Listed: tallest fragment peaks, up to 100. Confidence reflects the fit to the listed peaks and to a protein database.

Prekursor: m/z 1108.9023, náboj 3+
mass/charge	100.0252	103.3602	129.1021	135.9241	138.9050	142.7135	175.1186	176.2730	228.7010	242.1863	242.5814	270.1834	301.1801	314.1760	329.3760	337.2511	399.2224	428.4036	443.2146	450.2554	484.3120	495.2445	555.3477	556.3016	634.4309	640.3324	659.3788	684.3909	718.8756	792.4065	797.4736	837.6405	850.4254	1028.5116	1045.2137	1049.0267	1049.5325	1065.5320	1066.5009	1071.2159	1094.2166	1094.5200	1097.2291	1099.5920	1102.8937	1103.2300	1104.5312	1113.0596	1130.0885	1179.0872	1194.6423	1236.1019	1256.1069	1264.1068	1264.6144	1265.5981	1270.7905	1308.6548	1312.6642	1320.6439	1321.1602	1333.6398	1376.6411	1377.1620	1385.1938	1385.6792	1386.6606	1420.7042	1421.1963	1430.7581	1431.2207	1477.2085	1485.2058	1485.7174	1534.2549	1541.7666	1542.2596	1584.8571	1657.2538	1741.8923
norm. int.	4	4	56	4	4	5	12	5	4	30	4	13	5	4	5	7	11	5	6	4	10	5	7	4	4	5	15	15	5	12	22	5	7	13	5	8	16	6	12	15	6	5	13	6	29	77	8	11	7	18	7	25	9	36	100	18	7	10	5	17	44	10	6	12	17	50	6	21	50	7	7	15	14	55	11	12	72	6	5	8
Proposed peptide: LKLEAELGNMQ[+0.9840]GLVEDFKNKYEDEINKR
Match confidence: 0.70
Could also be: LKLEAELGNMQGLVEDFKNKYEDEINKR via the M+1 peak (confidence 0.20); LKLEAELGN[+0.9840]MQGLVEDFKNKYEDEINKR (confidence 0.10)
From protein: Keratin, type II cytoskeletal 8 (KRT8, P05787)
Protein positions: 159-186
Protein's organism: Homo sapiens
Precursor neutral mass: 3323.685 Da
What each peak is (best match):
- 175.1186: y1 +R
- 659.3788: y5
- 1066.5009: y8 +YED
- 1308.6548: y10 +NK
- 718.8756: y11^2+ +K
- 792.4065: y12^2+ +F
- 1049.0267: y17^2+
- 1179.0872: y19^2+ +MQ[+0.9840]
- 1236.1019: y20^2+ +N
- 1264.6144: y21^2+ +G
- 1321.1602: y22^2+ +L
- 1385.6792: y23^2+ +E
- 1421.1963: y24^2+ +A
- 1485.7174: y25^2+ +E
- 1542.2596: y26^2+ +L
- 1028.5116: y26^3+
- 242.1863: b2 +LK
- 484.3120: b4 +LE
- 555.3477: b5 +A
- 684.3909: b6 +E
- 797.4736: b7 +L
- 1099.5920: b10 +GNM
- 1741.8923: b16
- 1130.0885: b20^2+
- 1333.6398: b23^2+ +YED
- 1104.5312: y18-H2O^2+
- 1256.1069: y21-NH3^2+
- 1376.6411: y23-H2O^2+
- 1377.1620: y23-NH3^2+
- 1477.2085: y25-NH3^2+
- 1102.8937: precursor-H2O^3+
- 1103.2300: precursor-NH3^3+
- 270.1834: int(GLV)
- 399.2224: int(Q[+0.9840]GLV)
- 443.2146: int(LEAE)
- 1049.5325: y17^2+ isotope

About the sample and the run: The sample comes from Homo sapiens. The digesting enzyme was trypsin. How were the ions fragmented? By HCD.